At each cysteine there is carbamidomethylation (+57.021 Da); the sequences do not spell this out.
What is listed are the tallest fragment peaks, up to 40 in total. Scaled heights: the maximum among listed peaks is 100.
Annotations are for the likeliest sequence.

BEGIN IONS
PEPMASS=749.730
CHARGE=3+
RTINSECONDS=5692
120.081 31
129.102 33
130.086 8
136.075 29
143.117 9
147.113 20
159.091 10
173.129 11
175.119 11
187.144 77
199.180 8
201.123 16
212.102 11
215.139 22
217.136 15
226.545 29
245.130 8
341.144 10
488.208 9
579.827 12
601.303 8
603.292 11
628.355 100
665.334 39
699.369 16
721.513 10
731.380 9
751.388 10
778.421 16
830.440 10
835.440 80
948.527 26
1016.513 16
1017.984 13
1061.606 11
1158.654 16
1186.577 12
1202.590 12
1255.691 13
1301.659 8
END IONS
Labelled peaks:
ion	m/z
y1 +R	175.119
y6	665.334
y7 +L	778.421
y8 +G	835.440
y9 +L	948.527
y10 +L	1061.606
y14 2+	731.380
b2 +NP	212.102
b3 +E	341.144
b4 +F	488.208
b5 +I	601.303
b11	1186.577
imm F	120.081
imm Y	136.075
Call: NPEFIGKDVGELLGLGNYGVR
Estimated confidence: 99%
Could also be: n/a
Modifications: none
Backbone bonds with an ion: 11 of 20
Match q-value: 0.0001
Source protein: Uncharacterized protein (Ferpe_1990, H9UEU5)
Location: 34-54
Species: Fervidobacterium pennivorans

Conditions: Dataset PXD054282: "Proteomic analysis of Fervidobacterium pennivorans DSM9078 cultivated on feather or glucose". Derived from Fervidobacterium pennivorans DSM 9078. Experimental condition: strain: DSM 9078; genome: CP003260. Digestion protease: trypsin. Recorded on Orbitrap Exploris 480.